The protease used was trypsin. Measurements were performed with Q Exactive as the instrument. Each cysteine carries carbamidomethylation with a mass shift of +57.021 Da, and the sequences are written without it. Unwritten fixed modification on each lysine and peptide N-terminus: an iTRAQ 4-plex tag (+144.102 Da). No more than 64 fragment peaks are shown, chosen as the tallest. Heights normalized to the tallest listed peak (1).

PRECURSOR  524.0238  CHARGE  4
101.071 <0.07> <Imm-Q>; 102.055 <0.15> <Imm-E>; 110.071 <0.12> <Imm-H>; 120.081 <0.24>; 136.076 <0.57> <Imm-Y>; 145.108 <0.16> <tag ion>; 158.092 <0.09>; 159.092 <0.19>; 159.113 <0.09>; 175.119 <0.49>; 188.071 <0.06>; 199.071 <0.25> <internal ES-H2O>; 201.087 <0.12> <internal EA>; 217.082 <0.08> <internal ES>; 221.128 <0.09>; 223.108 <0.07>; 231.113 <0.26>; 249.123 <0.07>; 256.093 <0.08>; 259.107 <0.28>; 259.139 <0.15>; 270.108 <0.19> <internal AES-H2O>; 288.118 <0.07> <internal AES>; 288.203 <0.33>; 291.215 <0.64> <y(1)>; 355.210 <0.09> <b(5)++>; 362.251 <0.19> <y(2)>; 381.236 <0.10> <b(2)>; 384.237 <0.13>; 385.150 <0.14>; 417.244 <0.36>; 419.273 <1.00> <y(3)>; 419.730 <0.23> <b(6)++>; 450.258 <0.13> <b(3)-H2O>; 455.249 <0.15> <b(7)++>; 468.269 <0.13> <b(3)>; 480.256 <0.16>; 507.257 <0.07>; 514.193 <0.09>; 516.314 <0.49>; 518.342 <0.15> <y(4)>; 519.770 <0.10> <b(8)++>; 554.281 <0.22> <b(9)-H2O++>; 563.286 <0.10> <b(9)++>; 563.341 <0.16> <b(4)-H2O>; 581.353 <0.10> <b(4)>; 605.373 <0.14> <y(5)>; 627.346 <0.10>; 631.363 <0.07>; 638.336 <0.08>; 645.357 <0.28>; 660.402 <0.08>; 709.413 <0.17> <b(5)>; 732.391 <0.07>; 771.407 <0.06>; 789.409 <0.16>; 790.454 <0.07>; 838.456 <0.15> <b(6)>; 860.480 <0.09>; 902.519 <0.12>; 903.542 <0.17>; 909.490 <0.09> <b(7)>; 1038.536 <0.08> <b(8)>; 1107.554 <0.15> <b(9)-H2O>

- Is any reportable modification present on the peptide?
  Modifications to report: none.

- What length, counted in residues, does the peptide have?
  The peptide has 17 residues.

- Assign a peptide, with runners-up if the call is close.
  1. HVSIQEAESYAESVGAK	99%

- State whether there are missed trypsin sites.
  Zero missed sites.

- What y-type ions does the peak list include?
  y1, y2, y3, y4 and y5.

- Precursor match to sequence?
  Against the calculated m/z of 524.0243, the error is -0.9 ppm.

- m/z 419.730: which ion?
  The peak at m/z 419.730 is assigned to b(6)++, which represents the first 6 residues (HVSIQE), charge 2+.